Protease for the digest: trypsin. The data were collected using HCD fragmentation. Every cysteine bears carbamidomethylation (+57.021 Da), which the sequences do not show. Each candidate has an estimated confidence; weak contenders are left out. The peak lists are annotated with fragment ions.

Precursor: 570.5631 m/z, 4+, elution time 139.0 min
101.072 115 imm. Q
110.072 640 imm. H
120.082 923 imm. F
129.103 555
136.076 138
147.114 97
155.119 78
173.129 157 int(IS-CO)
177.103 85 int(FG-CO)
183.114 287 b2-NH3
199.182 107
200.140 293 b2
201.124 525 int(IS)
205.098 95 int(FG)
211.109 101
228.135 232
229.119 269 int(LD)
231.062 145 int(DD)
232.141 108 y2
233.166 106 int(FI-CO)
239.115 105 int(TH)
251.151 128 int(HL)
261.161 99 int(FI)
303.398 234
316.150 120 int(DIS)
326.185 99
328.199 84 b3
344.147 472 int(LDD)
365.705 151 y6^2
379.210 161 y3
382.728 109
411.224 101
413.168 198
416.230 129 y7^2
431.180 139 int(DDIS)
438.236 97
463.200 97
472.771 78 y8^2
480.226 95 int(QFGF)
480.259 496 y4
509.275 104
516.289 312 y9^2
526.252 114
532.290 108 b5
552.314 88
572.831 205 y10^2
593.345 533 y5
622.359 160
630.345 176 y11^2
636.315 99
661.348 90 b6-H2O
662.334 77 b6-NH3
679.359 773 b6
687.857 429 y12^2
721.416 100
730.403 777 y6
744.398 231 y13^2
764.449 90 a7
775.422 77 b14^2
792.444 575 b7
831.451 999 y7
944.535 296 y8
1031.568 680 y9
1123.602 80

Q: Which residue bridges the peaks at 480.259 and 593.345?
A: Observed 113.086, residue mass 113.084, matched to leucine or isoleucine (L/I).

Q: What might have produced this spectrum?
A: AKQFGFILDDISLTHLTFGR
ID confidence: 0.99